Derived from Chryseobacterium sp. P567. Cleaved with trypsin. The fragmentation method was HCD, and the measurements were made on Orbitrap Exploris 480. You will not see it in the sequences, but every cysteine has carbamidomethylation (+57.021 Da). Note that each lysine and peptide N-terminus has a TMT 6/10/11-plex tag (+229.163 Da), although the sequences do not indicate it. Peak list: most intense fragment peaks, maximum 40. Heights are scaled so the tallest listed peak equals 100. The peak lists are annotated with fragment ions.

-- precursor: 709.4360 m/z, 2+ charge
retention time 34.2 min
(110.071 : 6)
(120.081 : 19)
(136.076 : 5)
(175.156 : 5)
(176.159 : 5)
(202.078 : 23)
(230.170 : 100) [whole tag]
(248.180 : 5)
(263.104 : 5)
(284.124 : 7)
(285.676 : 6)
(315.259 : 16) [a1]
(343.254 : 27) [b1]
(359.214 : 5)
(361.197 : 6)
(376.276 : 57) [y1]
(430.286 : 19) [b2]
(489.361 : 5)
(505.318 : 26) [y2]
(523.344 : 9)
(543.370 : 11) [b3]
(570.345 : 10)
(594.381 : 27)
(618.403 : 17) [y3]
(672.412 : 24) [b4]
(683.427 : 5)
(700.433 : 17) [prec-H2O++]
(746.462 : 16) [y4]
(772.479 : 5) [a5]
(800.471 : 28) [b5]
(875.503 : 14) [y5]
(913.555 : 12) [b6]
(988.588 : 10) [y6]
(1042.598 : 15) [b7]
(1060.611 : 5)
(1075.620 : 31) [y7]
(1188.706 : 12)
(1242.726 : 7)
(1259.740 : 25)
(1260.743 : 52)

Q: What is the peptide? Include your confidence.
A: LSLEQIEK (prob. 99%)

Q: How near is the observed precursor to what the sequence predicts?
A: Theoretical m/z 709.4370; mass error -1.4 ppm.

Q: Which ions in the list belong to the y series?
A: y1, y2, y3, y4, y5, y6 and y7.

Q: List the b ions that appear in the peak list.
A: b1, b2, b3, b4, b5, b6 and b7.